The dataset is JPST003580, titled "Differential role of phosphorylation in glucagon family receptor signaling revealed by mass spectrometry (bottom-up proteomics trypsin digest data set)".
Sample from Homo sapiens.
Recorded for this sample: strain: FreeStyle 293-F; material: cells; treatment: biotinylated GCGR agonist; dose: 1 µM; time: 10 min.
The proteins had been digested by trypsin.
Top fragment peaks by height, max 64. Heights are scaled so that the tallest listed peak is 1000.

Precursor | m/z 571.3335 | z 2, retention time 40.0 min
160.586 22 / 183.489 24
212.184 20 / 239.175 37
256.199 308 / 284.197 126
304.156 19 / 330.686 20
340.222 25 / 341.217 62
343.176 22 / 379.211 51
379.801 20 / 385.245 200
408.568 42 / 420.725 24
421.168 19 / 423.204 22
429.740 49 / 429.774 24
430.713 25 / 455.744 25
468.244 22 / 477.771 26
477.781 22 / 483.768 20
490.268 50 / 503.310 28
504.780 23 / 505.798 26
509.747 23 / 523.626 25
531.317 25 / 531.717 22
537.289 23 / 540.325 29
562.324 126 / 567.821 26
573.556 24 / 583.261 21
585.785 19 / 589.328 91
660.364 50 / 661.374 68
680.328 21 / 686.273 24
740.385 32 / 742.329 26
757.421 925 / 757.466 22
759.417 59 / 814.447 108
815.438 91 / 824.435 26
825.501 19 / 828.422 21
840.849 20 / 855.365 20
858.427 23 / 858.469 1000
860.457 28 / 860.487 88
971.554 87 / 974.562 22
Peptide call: LGLTPEQKQK
Estimated confidence: near certain, 98%
Elemental formula: C50H88N14O16
Monoisotopic mass: 1140.6503 Da
Matched intensity: 66%
Bond coverage: 5 of 9
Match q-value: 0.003
Cleavage: one end was not made by the enzyme
Residues whose order the peaks leave open: L1-G2, Q7-K10
Identified fragments:
y4: 531.317
y5: 660.364
y5++: 330.686
y6: 757.421
y6++: 379.211
y7: 858.469
y7++: 429.740
y8: 971.554
b3: 284.197
b4: 385.245
y6-NH3: 740.385
y7-H2O++: 420.725
y8-NH3++: 477.771
a3: 256.199
precursor-H2O++: 562.324